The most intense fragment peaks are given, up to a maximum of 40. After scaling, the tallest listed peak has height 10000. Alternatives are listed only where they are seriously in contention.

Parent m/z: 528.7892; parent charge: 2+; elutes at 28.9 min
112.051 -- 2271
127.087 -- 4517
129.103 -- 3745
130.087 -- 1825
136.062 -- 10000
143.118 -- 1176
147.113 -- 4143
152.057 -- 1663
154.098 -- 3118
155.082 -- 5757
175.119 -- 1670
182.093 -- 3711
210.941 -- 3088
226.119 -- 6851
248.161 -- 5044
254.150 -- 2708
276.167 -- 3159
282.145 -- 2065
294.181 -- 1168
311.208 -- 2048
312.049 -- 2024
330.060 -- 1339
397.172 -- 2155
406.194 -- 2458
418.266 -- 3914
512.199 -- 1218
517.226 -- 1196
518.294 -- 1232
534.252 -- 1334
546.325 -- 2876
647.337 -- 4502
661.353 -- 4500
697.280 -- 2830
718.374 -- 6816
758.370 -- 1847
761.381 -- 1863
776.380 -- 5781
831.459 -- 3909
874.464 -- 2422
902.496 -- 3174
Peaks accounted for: 127.087 is a2 | 129.103 is y1-H2O | 130.087 is y1-NH3 | 147.113 is y1 | 155.082 is b2 | 226.119 is b3 | 406.194 is y4 | 517.226 is y5-NH3 | 534.252 is y5 | 647.337 is y6 | 718.374 is y7 | 831.459 is y8 | 902.496 is y9
Likeliest peptide: GPALAIQSGDK
Match probability: 0.99
Also possible: -
Modifications: none
Chemical formula: C45H77N13O16
Precursor mass error: +2.6 ppm
Intensity explained: 40%
Backbone bonds with an ion: 7 of 10
Precursor neutral mass: 1055.564 Da
Stretches of unproven order: G1-P2, S8-D10

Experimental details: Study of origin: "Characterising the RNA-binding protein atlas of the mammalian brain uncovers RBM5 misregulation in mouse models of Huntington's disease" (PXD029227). The analysed material came from Mus musculus. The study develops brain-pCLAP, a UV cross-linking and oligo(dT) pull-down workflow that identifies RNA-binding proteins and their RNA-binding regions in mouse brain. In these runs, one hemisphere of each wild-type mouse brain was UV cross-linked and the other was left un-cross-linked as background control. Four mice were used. Sample conditions: material: brain hemisphere dissociated cells; genotype: wild type (R6/2 littermate); treatment: UV cross-linked (254 nm); extract: oligo(dT) pull-down of RNA-bound peptides; method: Q Exactive HF, C18 nanoLC, DDA. Digestion: trypsin. Fragmentation: HCD.